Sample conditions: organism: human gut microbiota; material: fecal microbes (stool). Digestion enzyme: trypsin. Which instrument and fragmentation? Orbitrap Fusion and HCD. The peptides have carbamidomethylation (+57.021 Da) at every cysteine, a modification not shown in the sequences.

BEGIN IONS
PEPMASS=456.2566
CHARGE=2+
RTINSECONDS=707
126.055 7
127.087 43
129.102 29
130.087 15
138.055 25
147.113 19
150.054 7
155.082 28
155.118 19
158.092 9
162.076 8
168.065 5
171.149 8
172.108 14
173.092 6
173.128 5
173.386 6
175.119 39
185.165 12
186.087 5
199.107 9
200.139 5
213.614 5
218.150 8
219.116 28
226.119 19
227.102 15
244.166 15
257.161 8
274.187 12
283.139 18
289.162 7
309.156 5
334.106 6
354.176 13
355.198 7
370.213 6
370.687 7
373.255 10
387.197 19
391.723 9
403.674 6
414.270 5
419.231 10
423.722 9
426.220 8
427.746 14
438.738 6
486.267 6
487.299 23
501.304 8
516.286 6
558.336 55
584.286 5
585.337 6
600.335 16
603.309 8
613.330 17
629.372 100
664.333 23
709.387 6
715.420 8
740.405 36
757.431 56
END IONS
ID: GPQAANVVR
Estimated confidence: confident
Modifications: none | Monoisotopic mass: 910.4985 Da | Precursor error: +0.2 ppm | Bonds covered: 8 of 8 | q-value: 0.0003 | Stretches of unproven order: none
Explained peaks:
m/z 127.087: a2
m/z 155.082: b2
m/z 158.092: y1-NH3
m/z 175.119: y1
m/z 186.087: internal-AN
m/z 226.119: internal-PQ
m/z 257.161: y2-NH3
m/z 274.187: y2
m/z 283.139: b3
m/z 354.176: b4
m/z 373.255: y3
m/z 419.231: y8-NH3++
m/z 427.746: y8++
m/z 487.299: y4
m/z 558.336: y5
m/z 629.372: y6
m/z 740.405: y7-NH3
m/z 757.431: y7